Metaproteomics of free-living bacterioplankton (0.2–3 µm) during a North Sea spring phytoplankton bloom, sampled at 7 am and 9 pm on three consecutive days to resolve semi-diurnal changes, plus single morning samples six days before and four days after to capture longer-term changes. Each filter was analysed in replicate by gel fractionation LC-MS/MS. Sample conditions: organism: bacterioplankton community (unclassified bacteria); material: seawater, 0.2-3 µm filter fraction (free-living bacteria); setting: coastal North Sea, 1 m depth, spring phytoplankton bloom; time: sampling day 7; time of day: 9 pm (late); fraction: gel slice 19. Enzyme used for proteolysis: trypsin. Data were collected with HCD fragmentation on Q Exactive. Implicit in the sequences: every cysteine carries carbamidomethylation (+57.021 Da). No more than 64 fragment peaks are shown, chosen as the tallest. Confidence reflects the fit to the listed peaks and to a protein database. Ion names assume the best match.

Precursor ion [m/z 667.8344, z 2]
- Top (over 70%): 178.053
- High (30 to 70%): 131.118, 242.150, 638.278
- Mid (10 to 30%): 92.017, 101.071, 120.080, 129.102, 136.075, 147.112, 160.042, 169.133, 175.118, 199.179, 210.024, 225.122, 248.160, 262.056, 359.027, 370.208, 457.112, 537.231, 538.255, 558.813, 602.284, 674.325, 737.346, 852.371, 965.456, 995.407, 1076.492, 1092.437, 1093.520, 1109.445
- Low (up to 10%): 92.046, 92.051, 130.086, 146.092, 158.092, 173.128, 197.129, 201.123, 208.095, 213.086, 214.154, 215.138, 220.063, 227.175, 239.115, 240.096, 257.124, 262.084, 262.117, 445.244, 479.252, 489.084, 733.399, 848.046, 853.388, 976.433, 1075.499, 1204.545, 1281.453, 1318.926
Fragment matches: 242.150 -> b2; 638.278 -> y5; 852.371 -> y7; 965.456 -> y8; 1093.520 -> y9; 129.102 -> y1-H2O; 1076.492 -> y9-NH3; 737.346 -> y6; 147.112 -> y1; 225.122 -> b2-NH3; 537.231 -> y4; 101.071 -> Imm-Q; 370.208 -> b3; 248.160 -> y2; 602.284 -> y10-H2O 2+; 538.255 -> y9-H2O 2+; 130.086 -> y1-NH3; 1075.499 -> y9-H2O; 214.154 -> a2; 1204.545 -> y10-NH3
Matches:
#1 IQQLDVTCETK [99%]
Elemental formula: C55H95N15O21S
Cleavages seen: 8 of 10
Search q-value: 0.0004
Order not shown by the fragments: I1-Q2, C8-E9